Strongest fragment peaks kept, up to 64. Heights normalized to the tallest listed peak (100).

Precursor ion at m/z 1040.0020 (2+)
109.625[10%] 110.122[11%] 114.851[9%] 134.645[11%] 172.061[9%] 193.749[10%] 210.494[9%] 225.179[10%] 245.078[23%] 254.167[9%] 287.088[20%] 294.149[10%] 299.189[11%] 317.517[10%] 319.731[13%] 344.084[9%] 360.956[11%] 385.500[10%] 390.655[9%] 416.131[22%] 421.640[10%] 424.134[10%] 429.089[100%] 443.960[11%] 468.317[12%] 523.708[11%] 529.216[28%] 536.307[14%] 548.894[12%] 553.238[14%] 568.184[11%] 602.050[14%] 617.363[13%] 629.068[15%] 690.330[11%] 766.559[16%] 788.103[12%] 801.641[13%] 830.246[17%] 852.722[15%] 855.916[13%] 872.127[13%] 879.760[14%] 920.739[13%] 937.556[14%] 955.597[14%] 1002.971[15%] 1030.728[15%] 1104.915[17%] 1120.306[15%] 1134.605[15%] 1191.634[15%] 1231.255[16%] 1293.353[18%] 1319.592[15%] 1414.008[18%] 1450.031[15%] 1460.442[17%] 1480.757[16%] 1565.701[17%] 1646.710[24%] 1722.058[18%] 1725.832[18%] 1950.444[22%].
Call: [Acetyl]-EDEIAALVVDNGSGMC[Carbamidomethyl]K[TMT6plex], probability 90%
Modifications: acetylation on the N-terminus, carbamidomethylation on C16 and a TMT 6/10/11-plex tag on K17; Chemical formula: C83[13C]4H144N21[15N]O32S2; Error: +1.5 ppm; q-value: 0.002; Neutral mass: 2077.989 Da; Residues whose order the peaks leave open: A5-M15, C16-K17
Ions assigned:
109.625[10%][?] 110.122[11%][?] 114.851[9%][?] 134.645[11%][?] 172.061[9%][b1] 193.749[10%][?] 210.494[9%][?] 225.179[10%][?] 245.078[23%][?] 254.167[9%][?] 287.088[20%][b2] 294.149[10%][?] 299.189[11%][?] 317.517[10%][?] 319.731[13%][?] 344.084[9%][?] 360.956[11%][?] 385.500[10%][?] 390.655[9%][?] 416.131[22%][b3] 421.640[10%][?] 424.134[10%][?] 429.089[100%][?] 443.960[11%][?] 468.317[12%][?] 523.708[11%][?] 529.216[28%][b4] 536.307[14%][y2] 548.894[12%][?] 553.238[14%][?] 568.184[11%][?] 602.050[14%][?] 617.363[13%][?] 629.068[15%][?] 690.330[11%][?] 766.559[16%][?] 788.103[12%][?] 801.641[13%][?] 830.246[17%][?] 852.722[15%][?] 855.916[13%][?] 872.127[13%][?] 879.760[14%][?] 920.739[13%][?] 937.556[14%][?] 955.597[14%][?] 1002.971[15%][?] 1030.728[15%][?] 1104.915[17%][?] 1120.306[15%][?] 1134.605[15%][?] 1191.634[15%][?] 1231.255[16%][?] 1293.353[18%][?] 1319.592[15%][?] 1414.008[18%][?] 1450.031[15%][?] 1460.442[17%][?] 1480.757[16%][?] 1565.701[17%][?] 1646.710[24%][?] 1722.058[18%][?] 1725.832[18%][?] 1950.444[22%][?].

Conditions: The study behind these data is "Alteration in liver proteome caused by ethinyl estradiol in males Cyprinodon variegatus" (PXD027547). Sample organism: Cyprinodon variegatus. Sample details: run type: fraction series; material: liver; sex: male; TMT mix: 5 ethinyl estradiol 100 ng/L pools and 5 solvent control (DMSO) pools; time: 7 days exposure. Digestion was done with trypsin. MS instrument: LTQ Orbitrap Elite.